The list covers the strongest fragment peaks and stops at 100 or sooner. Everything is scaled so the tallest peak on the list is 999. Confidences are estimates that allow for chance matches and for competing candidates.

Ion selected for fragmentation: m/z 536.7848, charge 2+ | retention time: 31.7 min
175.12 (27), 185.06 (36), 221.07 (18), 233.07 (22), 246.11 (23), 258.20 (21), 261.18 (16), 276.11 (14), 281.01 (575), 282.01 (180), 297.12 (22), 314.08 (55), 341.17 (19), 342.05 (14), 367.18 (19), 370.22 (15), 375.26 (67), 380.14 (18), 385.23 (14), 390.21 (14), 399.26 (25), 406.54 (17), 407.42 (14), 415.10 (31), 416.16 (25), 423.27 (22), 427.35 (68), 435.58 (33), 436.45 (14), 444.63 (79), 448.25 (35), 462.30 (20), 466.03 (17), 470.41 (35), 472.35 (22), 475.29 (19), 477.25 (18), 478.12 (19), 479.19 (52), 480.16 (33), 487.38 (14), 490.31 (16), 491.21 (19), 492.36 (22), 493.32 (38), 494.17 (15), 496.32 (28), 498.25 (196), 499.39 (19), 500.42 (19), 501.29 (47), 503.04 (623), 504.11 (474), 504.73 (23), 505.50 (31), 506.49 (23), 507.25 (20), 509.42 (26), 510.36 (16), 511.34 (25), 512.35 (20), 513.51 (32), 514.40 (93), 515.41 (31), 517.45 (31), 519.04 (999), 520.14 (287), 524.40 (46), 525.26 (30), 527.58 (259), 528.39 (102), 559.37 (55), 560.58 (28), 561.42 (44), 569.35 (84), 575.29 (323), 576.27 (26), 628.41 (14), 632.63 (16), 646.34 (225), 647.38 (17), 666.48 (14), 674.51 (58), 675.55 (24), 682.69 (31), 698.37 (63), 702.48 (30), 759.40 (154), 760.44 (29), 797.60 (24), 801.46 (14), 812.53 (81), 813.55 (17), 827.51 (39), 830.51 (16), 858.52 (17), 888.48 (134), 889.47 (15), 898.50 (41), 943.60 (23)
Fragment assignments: 175.12 is y1, 185.06 is b2, 246.11 is y2, 314.08 is b3, 375.26 is y3, 399.26 is a4, 427.35 is b4, 498.25 is b5, 499.39 is b5 isotope, 501.29 is y9^2, 527.58 is p-H2O^2, 569.35 is b6, 575.29 is y5, 576.27 is y5 isotope, 646.34 is y6, 647.38 is y6 isotope, 698.37 is b7, 759.40 is y7, 760.44 is y7 isotope, 827.51 is b8, 888.48 is y8, 889.47 is y8 isotope, 898.50 is b9
Putative peptide: ALELAAEEAR
Confidence: 99%
Alternative assignments: none found
Formula: C45H77N13O17
Theoretical neutral mass: 1071.5560 Da
Share of listed intensity explained: 28%
Measured neutral mass: 1071.555 Da
Stretches of unproven order: none

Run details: Differential ultracentrifugation (10 000 S and 100 S), protein extraction, SDS-PAGE with 10 slices per lane, in-gel trypsin digestion, C18 ZipTip cleanup, Easy-nLC II nano-HPLC with LTQ Orbitrap Velos MS/MS. Sample details: run type: fraction series; organism: Methanosaeta and Candidatus Velamenicoccus archaeovorus (enrichment culture); material: cells; medium: methanogenic medium with limonene as carbon source; fraction: gel slice 02. Proteins were cut into peptides with trypsin. MS/MS on LTQ Orbitrap Velos, fragmentation by CID. Fragment tolerance: 0.5 m/z.